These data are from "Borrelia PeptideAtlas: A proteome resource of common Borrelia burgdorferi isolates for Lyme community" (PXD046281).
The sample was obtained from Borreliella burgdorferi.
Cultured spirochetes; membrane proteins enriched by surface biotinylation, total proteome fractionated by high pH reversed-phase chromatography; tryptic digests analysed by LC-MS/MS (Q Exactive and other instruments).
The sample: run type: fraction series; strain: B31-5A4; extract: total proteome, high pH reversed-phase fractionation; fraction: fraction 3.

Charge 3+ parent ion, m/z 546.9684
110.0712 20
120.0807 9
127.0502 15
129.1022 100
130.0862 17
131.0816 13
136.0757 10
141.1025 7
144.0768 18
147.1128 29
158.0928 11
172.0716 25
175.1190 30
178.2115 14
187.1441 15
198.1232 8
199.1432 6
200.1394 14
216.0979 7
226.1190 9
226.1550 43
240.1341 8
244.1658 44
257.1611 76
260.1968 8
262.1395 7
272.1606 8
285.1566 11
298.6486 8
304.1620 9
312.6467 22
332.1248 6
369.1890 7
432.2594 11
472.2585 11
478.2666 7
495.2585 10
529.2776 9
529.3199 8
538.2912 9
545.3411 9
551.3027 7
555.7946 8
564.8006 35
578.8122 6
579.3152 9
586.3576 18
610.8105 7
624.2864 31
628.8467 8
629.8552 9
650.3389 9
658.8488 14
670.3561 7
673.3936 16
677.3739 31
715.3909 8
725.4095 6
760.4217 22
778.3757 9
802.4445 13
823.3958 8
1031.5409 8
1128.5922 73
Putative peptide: no reliable match